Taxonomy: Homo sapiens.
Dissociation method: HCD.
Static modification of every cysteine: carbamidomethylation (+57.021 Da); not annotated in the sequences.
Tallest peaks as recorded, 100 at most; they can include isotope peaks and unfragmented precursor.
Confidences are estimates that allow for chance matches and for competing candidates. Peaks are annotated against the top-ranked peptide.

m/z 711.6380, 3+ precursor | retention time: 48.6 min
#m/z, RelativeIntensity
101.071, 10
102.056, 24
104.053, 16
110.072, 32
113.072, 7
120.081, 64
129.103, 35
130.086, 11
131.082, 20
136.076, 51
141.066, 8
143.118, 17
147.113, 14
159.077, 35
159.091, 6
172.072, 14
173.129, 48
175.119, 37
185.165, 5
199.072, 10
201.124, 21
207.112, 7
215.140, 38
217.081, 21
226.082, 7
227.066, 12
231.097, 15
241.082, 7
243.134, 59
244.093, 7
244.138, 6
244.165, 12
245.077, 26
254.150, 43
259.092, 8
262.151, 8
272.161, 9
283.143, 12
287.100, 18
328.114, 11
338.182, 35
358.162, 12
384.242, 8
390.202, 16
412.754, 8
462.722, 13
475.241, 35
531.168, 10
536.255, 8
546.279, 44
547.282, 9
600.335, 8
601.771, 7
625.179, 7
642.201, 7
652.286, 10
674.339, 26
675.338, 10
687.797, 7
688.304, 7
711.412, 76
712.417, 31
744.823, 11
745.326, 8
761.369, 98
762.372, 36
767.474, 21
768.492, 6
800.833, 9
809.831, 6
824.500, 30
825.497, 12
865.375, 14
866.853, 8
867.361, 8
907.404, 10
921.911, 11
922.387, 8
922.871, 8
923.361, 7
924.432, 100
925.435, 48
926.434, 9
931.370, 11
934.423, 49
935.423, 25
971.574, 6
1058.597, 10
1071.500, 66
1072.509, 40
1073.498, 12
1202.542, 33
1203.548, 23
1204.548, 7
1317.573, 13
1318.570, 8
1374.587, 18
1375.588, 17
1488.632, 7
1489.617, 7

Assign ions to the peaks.
175.119 y1 +R; 338.182 y2 +Y; 475.241 y3 +H; 546.279 y4 +A; 674.339 y5 +Q; 761.369 y6 +S; 924.432 y7 +Y; 462.722 y7++; 1071.500 y8 +F; 536.255 y8++; 1202.542 y9 +M; 601.771 y9++; 1317.573 y10 +D; 1374.587 y11 +G; 687.797 y11++; 1488.632 y12 +N; 744.823 y12++; 866.853 y14++ +DE; 159.077 b2 +AS; 272.161 b3 +L; 931.370 b9; 907.404 y7-NH3; 800.833 y13-NH3++; 922.871 y15-NH3++; 141.066 b2-H2O; 254.150 b3-H2O; 131.082 a2; 244.165 a3; 172.072 internal NG; 173.129 internal SL-CO; 201.124 internal SL; 215.140 internal LE-CO; 217.081 internal ED-CO; 226.082 internal EN-H2O; 227.066 internal ED-H2O; 243.134 internal LE; 244.093 internal EN; 245.077 internal ED; 287.100 internal NGD; 358.162 internal LED; 101.071 immonium Q; 102.056 immonium E; 104.053 immonium M; 110.072 immonium H; 120.081 immonium F; 136.076 immonium Y; 244.138 internal LE 13C; 547.282 y4 13C; 675.338 y5 13C; 688.304 y11++ 13C; 745.326 y12++ 13C; 762.372 y6 13C; 867.361 y14++ 13C; 925.435 y7 13C; 926.434 y7 13C2; 1072.509 y8 13C; 1203.548 y9 13C; 1204.548 y9 13C2; 1318.570 y10 13C; 1375.588 y11 13C

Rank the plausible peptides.
ASLEDENGDMFYSQAHYR, probability 99%

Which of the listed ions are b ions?
b2, b3 and b9.

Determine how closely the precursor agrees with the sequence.
The m/z should be 711.6375 in theory, so the error is +0.8 ppm.